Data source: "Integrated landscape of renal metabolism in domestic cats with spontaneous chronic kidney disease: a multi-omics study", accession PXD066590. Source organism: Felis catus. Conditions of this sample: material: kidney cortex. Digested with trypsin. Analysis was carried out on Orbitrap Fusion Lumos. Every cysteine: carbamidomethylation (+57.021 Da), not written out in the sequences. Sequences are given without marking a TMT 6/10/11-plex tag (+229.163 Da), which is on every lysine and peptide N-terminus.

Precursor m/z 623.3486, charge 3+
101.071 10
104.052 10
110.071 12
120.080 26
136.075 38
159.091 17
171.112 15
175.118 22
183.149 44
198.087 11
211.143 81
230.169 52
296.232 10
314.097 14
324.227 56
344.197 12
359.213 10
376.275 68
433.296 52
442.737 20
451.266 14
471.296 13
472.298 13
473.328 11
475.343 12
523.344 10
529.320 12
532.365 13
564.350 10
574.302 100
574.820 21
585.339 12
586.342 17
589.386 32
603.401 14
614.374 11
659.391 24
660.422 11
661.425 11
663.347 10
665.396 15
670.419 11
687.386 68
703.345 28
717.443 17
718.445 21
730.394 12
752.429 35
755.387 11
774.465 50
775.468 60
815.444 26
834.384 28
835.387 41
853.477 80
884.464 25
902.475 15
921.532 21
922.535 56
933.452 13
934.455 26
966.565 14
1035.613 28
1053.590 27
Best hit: EASGLQSLTSTLYLR (almost certain)
Modified residues: only the fixed ones
Elemental formula: C79[13C]4H139N20[15N]O27
Bond coverage: 11 of 14
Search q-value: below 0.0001
Protein: Ig-like domain-containing protein (BCAM, A0ABI7Y6U1)
Protein's organism: Felis catus
Peak identities: immonium Q = 101.071 | immonium Y = 136.075 | y1 = 175.118 | whole tag = 230.169 | b1 = 359.213 | y3 = 451.266 | y4 = 564.350 | b4 = 574.302 | a5 = 659.391 | y5 = 665.396 | b5 = 687.386 | y6 = 752.429 | b6 = 815.444 | y7 = 853.477 | b7-H2O = 884.464 | b7 = 902.475 | y8 = 966.565 | y9 = 1053.590